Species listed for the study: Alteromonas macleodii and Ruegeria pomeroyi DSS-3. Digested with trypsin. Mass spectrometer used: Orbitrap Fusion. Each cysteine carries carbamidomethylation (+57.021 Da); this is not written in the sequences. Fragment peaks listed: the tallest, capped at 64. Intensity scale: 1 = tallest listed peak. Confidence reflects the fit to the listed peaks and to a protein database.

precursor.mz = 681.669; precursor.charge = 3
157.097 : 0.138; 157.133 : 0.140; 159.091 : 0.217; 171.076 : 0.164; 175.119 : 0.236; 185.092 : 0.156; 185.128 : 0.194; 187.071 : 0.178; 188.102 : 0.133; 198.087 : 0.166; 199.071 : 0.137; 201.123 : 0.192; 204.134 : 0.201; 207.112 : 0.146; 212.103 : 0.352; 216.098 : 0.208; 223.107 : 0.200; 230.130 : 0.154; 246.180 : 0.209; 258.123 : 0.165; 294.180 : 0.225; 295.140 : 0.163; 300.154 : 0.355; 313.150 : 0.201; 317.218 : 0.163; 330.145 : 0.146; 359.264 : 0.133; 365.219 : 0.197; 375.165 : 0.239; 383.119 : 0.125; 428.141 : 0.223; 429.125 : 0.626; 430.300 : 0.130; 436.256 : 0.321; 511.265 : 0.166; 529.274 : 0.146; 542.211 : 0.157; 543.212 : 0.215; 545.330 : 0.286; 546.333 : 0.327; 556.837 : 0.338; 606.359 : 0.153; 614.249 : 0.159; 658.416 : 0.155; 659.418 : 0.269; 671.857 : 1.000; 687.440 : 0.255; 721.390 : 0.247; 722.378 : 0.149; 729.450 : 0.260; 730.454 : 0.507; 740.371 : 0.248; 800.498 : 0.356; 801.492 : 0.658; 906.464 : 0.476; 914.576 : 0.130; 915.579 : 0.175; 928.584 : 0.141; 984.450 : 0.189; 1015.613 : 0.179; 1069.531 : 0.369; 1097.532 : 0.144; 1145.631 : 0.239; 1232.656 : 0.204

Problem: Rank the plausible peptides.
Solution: WATVAPNYAYGQDAVAAFK (confident)

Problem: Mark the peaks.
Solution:
159.09,imm(W)
230.13,a2
258.12,b2
294.18,y2
365.22,y3
375.17,internal-PNY
436.26,y4
511.27,b5-18
529.27,b5
606.36,y6
721.39,y7
740.37,b7
906.46,y9
1069.53,y10
Probable second peptide in the scan: YSPSQISAVILGK [z=2] - y2 204.13, y3 317.22, y4 430.30, y7 687.44, y9 928.58, y10 1015.61